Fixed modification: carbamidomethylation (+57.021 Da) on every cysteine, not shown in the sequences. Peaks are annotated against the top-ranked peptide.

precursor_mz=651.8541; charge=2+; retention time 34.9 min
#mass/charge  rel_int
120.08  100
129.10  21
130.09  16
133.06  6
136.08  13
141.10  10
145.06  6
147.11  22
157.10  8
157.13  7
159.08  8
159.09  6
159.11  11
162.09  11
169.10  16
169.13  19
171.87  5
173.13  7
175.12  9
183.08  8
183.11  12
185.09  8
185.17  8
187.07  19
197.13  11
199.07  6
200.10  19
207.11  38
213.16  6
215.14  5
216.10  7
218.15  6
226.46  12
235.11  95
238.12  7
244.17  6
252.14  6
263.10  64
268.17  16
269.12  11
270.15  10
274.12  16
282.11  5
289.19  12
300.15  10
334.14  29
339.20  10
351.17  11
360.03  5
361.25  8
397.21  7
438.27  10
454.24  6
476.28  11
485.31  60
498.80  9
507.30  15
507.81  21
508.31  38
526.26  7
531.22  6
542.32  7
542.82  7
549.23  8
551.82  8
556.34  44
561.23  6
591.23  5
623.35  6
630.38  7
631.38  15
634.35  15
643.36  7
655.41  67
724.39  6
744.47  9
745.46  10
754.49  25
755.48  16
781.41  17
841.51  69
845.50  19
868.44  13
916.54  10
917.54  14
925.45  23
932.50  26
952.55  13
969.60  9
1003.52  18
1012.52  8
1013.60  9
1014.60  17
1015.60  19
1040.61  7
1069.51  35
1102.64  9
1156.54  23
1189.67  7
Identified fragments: {"147.11": "y1", "218.15": "y2", "289.19": "y3", "485.31": "y5", "556.34": "y6", "655.41": "y7", "754.49": "y8", "841.51": "y9", "1040.61": "y11", "263.10": "b2", "334.14": "b3", "549.23": "b5", "129.10": "y1-18", "130.09": "y1-17", "952.55": "y10-17", "476.28": "y10-18^2", "531.22": "b5-18", "235.11": "a2", "141.10": "int(AP-28)", "169.10": "int(AP)", "169.13": "int(PV-28)", "197.13": "int(PV)", "200.10": "int(AQ)", "216.10": "int(QS)", "268.17": "int(VAP)", "339.20": "int(APVA)", "120.08": "imm. F"}
Assignment: DFAQSVVAPVAAK, probability 99%
Molecular formula: C59H95N15O18 | Mass error: -3.3 ppm | Intensity explained: 49% | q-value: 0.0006 | Neutral mass: 1301.694 Da | Order not shown by the fragments: D1-F2, P9-V10

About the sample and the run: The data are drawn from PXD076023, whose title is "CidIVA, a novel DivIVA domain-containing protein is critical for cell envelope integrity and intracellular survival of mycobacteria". FLAG immunoprecipitation from cell lysates; reduction with TCEP, alkylation with iodoacetamide, trypsin digestion 16 h at 37 °C, C18 cleanup; LC-MS/MS on Orbitrap, Proteome Discoverer results. Recorded for this sample: organism: Mycobacterium smegmatis; material: cell lysate immunoprecipitate; treatment: anti-FLAG pull-down; time: 12 h growth. Proteins were cut into peptides with trypsin. How were the spectra acquired? On orbitrap, using HCD.